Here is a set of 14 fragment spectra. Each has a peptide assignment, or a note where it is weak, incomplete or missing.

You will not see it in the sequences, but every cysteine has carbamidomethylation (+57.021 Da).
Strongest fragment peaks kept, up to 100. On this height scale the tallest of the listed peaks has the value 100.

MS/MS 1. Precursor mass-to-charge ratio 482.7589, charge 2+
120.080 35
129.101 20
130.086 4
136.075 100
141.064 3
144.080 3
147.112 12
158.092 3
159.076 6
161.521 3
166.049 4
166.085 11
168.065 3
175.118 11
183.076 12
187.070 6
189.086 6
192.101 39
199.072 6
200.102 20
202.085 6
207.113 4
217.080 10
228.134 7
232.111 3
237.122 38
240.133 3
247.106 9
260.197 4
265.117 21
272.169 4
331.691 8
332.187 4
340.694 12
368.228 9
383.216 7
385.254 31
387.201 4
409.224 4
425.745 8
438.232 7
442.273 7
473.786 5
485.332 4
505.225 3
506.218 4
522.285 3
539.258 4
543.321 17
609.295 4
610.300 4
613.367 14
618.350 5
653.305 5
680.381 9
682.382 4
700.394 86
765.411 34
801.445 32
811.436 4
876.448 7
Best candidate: YTSEVPLR (prob. 85%); or anything else (prob. 15%)
Matched intensity: 50% | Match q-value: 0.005 | Precursor neutral mass: 963.503 Da
Peak annotations:
y1+ 175.118
y3+ 385.254
y5+ 613.367
y6+ 700.394
y7+ 801.445
b2+ 265.117
y1-NH3+ 158.092
y3-NH3+ 368.228
y6-H2O+ 682.382
b2-H2O+ 247.106
a2+ 237.122
int. TS 189.086
int. SE-H2O 199.072
int. SE 217.080
Imm-Y 136.075

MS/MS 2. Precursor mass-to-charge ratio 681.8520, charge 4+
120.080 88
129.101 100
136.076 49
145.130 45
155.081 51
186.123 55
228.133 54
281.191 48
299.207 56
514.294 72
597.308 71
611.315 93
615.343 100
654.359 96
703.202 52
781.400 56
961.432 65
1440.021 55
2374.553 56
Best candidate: GKLPSDLKGDTFSNTFNTSVTPLER (prob. 60%); or anything else (prob. 40%)
Precursor neutral mass: 2723.379 Da
Peak annotations:
y4+ 514.294
y5+ 615.343
b2+ 186.123
b3+ 299.207
b15++ 781.400
Imm-F 120.080

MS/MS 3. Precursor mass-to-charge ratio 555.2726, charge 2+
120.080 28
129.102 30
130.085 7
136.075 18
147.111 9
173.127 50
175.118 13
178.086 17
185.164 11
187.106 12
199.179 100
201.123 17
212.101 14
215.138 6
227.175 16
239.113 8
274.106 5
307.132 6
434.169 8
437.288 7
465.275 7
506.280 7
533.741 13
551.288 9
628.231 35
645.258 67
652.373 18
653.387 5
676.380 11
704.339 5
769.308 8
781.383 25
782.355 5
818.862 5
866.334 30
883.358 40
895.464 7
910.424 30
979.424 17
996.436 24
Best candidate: no reliable match
Precursor neutral mass: 1108.531 Da

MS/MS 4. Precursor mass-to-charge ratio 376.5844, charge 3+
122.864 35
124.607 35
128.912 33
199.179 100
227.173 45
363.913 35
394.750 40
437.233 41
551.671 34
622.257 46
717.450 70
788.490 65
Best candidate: ILLAESLLKK (prob. 80%); or anything else (prob. 20%)
Precursor neutral mass: 1126.731 Da
Peak annotations:
y6+ 717.450
y7+ 788.490
y7++ 394.750
b2+ 227.173
a2+ 199.179

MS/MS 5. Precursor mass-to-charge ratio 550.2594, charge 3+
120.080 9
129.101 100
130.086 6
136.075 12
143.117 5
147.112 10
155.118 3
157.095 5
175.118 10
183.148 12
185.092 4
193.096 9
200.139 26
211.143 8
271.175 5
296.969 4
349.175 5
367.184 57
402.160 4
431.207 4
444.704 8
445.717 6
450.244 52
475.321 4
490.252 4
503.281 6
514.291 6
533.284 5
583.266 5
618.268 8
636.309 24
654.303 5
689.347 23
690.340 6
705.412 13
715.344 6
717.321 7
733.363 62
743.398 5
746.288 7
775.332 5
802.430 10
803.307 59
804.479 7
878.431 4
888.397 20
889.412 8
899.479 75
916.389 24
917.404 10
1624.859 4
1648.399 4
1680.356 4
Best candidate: TDRDEEGIPSTCLR (prob. 90%)
Matched intensity: 36% | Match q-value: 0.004 | Precursor neutral mass: 1647.756 Da
Peak annotations:
y1+ 175.118
y5+ 636.309
y6+ 733.363
y6++ 367.184
b6+ 746.288
b7+ 803.307
b7++ 402.160
b8+ 916.389
y2-NH3+ 271.175
y3-NH3+ 431.207
y6-H2O+ 715.344
a8+ 888.397

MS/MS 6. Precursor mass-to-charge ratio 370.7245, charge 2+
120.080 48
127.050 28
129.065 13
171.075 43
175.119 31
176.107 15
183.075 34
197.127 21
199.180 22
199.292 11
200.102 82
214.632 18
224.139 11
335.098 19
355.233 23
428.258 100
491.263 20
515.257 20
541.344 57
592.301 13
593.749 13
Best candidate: AQLPGVR (prob. 55%); or anything else (prob. 45%)
Precursor neutral mass: 739.434 Da
Peak annotations:
y1+ 175.119
y4+ 428.258
y4++ 214.632
y5+ 541.344
b2+ 200.102
b2-NH3+ 183.075

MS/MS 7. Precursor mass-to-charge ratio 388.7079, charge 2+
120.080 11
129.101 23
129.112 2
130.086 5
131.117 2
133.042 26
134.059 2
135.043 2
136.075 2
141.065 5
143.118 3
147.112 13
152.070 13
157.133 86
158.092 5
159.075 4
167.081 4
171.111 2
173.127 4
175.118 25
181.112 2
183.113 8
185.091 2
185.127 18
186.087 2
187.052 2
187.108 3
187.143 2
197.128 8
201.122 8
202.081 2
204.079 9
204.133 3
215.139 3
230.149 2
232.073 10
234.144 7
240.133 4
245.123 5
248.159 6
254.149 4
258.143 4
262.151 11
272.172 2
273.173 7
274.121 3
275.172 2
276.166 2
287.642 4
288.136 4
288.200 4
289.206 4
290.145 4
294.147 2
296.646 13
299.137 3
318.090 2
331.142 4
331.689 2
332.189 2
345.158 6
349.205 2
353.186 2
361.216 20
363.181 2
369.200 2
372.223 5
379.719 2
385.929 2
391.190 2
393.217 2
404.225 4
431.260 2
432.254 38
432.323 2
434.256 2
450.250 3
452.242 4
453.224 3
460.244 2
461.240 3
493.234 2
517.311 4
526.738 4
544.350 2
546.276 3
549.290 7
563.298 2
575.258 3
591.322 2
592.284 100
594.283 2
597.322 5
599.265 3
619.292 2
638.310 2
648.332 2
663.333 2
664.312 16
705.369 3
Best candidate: ALCAVSR (prob. 90%)
Matched intensity: 59% | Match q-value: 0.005 | Precursor neutral mass: 775.401 Da
Peak annotations:
y1+ 175.118
y2+ 262.151
y3+ 361.216
y4+ 432.254
y5+ 592.284
y5++ 296.646
y6+ 705.369
y6++ 353.186
b2+ 185.127
b3+ 345.158
y1-NH3+ 158.092
y2-NH3+ 245.123
y5-NH3+ 575.258
y5-H2O++ 287.642
y5-NH3++ 288.136
a2+ 157.133
int. AV-CO 143.118
int. AV 171.111
int. VS 187.108
int. CA-CO 204.079
int. CA 232.073
int. AVS-H2O 240.133
int. AVS 258.143
int. LC 274.121
int. CAV 331.142
Imm-R 129.112
Imm-C(cam) 133.042

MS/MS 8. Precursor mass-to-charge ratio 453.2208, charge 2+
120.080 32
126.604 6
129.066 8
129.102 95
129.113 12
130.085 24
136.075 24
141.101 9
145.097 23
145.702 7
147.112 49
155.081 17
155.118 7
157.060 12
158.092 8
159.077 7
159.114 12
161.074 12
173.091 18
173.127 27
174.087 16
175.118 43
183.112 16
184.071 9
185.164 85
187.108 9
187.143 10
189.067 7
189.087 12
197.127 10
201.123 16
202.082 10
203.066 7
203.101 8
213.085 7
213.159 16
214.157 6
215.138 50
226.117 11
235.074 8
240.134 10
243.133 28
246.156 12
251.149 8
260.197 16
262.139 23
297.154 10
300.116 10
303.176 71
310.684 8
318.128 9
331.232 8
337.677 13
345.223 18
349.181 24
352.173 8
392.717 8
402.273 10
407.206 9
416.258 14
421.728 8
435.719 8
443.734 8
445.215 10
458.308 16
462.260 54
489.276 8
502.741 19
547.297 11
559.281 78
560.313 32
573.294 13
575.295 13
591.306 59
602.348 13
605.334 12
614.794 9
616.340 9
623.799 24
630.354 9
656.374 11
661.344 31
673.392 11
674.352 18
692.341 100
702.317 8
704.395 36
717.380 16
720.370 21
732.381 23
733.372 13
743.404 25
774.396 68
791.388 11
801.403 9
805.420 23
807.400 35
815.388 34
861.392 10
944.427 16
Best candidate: MGDAEAALK (prob. 90%)
Matched intensity: 16% | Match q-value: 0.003 | Precursor neutral mass: 904.427 Da
Peak annotations:
y1+ 147.112
y2+ 260.197
y3+ 331.232
y4+ 402.273
y6+ 602.348
y7+ 717.380
y8+ 774.396
b2+ 189.067
y1-H2O+ 129.102
y1-NH3+ 130.085
a2+ 161.074

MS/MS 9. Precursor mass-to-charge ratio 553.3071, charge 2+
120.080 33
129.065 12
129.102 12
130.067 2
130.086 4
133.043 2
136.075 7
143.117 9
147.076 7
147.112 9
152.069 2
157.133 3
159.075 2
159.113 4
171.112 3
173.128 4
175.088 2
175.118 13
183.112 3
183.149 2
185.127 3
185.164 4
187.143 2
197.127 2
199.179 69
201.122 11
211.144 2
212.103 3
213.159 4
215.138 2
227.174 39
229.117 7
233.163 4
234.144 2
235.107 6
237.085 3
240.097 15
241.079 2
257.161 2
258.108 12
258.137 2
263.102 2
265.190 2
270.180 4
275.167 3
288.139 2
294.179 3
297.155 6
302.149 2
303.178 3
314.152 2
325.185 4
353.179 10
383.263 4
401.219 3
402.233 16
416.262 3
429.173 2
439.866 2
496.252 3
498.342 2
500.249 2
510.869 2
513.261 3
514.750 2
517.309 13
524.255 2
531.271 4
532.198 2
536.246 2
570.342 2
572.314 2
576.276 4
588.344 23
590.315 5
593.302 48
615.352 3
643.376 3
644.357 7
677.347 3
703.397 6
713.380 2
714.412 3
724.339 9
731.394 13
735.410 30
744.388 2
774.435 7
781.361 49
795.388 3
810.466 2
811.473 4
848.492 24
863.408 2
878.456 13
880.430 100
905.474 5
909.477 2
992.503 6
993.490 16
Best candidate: EQLFATLQR (prob. 90%)
Matched intensity: 22% | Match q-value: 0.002 | Precursor neutral mass: 1104.600 Da
Peak annotations:
y1+ 175.118
y2+ 303.178
y3+ 416.262
y4+ 517.309
y5+ 588.344
y6+ 735.410
y7+ 848.492
b2+ 258.108
y5-H2O+ 570.342
b2-H2O+ 240.097
b2-NH3+ 241.079
b3-H2O+ 353.179
b4-H2O+ 500.249
Imm-F 120.080

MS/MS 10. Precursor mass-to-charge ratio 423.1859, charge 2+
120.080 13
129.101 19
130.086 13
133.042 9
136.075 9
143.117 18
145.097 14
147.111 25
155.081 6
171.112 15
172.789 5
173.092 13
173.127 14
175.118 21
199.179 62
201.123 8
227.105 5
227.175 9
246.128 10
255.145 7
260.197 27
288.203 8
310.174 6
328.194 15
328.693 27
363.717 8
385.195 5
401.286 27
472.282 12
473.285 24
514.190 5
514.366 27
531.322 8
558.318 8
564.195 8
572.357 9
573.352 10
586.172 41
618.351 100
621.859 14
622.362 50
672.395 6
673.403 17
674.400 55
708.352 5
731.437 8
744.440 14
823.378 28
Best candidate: no reliable match
Precursor neutral mass: 844.357 Da

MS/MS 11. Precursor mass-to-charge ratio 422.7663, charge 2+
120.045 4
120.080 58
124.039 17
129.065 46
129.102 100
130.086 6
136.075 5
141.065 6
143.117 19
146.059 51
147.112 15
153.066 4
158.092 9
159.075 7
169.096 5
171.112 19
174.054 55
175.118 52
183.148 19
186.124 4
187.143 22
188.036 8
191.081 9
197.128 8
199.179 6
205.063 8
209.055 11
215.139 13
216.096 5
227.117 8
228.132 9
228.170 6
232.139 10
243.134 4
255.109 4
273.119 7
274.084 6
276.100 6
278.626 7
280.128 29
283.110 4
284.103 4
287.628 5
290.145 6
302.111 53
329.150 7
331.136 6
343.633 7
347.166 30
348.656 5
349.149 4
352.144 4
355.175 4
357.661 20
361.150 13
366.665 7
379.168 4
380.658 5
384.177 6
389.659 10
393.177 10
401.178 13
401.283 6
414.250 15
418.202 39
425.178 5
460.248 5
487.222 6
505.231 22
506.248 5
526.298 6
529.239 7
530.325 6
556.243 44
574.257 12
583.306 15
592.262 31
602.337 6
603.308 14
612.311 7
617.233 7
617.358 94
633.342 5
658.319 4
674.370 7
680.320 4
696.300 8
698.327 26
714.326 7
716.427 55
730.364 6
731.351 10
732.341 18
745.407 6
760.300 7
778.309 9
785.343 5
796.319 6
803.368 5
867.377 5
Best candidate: KVSELLR (prob. 80%); or anything else (prob. 20%)
Precursor neutral mass: 843.518 Da
Peak annotations:
y1+ 175.118
y3+ 401.283
y4+ 530.325
y5+ 617.358
y6+ 716.427
b2+ 228.170
y1-NH3+ 158.092
precursor-NH3++ 414.250

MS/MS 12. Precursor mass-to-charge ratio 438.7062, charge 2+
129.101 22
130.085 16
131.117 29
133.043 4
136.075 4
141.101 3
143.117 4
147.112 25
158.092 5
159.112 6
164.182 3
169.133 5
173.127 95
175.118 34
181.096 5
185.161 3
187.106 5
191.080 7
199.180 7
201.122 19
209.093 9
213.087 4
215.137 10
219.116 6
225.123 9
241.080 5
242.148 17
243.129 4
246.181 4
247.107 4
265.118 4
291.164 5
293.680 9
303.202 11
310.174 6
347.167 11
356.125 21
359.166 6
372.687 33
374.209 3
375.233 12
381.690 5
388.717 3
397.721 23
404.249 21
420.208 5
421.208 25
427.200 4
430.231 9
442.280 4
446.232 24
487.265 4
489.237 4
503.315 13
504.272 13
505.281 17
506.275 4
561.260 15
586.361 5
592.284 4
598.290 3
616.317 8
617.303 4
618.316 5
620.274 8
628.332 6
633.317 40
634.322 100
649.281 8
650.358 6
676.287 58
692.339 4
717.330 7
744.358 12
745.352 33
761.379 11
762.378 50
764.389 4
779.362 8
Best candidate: SLDDVGDR (prob. 80%); or anything else (prob. 20%)
Precursor neutral mass: 875.398 Da
Peak annotations:
y1+ 175.118
y3+ 347.167
y4+ 446.232
y5+ 561.260
y6+ 676.287
b2+ 201.122
y1-NH3+ 158.092
a2+ 173.127

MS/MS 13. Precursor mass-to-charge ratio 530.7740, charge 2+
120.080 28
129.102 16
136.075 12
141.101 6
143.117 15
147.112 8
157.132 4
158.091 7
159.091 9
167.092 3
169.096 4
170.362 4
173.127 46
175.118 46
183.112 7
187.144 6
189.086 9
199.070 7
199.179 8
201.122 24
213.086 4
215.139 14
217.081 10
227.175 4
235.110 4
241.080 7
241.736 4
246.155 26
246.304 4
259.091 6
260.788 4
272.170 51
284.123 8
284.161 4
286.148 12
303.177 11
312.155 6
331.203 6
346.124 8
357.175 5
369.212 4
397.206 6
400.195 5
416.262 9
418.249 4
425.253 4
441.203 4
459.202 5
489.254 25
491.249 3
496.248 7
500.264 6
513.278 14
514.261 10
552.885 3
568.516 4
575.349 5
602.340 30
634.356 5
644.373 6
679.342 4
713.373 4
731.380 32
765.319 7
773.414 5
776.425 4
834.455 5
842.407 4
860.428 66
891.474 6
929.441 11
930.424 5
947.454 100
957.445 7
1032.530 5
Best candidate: no peptide assigned
Precursor neutral mass: 1059.533 Da

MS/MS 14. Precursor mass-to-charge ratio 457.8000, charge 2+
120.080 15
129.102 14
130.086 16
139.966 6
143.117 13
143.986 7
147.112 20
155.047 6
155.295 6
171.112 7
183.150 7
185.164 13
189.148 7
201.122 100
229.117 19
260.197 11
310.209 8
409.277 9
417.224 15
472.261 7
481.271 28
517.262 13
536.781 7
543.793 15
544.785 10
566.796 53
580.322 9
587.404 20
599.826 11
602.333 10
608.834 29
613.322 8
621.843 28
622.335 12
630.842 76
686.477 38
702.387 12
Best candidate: DIVLTILK (prob. 70%); or anything else (prob. 30%)
Precursor neutral mass: 913.585 Da
Peak annotations:
y1+ 147.112
y2+ 260.197
y5+ 587.404
y6+ 686.477
b2+ 229.117
y1-H2O+ 129.102
y1-NH3+ 130.086
a2+ 201.122

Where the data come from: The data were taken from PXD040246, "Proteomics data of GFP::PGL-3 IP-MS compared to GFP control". Biological source: Caenorhabditis elegans. Conditions of this sample: material: embryos; treatment: heat stress (26 °C); extract: GFP-Trap immunoprecipitation. Digestion was done with trypsin. MS2 spectra: HCD, acquired on Orbitrap Exploris 480.